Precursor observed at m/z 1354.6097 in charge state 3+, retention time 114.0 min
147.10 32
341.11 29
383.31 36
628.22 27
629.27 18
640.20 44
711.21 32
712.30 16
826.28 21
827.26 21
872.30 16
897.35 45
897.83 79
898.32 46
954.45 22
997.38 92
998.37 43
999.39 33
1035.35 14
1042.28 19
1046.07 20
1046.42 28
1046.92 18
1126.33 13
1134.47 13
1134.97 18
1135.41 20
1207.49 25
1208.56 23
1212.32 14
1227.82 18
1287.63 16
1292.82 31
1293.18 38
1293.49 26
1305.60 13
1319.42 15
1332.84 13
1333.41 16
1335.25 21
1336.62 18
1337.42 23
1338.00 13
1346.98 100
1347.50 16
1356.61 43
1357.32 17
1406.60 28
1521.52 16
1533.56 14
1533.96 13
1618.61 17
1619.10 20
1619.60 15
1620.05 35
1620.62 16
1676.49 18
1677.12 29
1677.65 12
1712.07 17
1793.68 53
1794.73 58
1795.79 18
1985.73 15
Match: ADPQDLADPQDRGDSQDM[Oxidation]PSLPGTSDEPIPSGQPVC[Carbamidomethyl]PR [90%]
Chemical formula: C166H261N49O66S2 | Theoretical neutral mass: 4060.8015 Da | Mass error: +1.4 ppm | Explained intensity: 43% | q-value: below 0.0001 | Species: Mus musculus | Order taken from the database: A1-D2, P3-L6, P9-M18, S20-L21, P22-G23, T24-D26, P28-I29, P30-Q33, P34-R38
Identified fragments: 628.22 = y5; 640.20 = b6; 711.21 = b7; 712.30 = b7 iso1; 826.28 = b8; 897.83 = y17(2+); 997.38 = y9; 998.37 = y9 iso1; 1035.35 = b19(2+); 1046.42 = y20(2+); 1126.33 = b21-NH3(2+) or b21-H2O(2+); 1134.97 = b21(2+); 1207.49 = y11; 1208.56 = y11 iso1; 1212.32 = b23(2+); 1292.82 = y36(3+); 1336.62 = y12; 1521.52 = y14-NH3; 1533.56 = b29(2+); 1619.10 = y30(2+); 1676.49 = y31(2+); 1712.07 = y32(2+); 1793.68 = y17; 1794.73 = y17 iso1

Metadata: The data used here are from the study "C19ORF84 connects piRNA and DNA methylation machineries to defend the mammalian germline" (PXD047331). Sample from Mus musculus. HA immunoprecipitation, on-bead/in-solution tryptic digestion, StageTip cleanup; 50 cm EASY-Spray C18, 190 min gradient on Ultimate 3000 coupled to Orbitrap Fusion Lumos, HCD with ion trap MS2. The proteins had been digested by trypsin. The instrument in this experiment was Orbitrap Fusion Lumos; ions were fragmented by HCD. Fragment masses are of low resolution, good to about 0.5 m/z.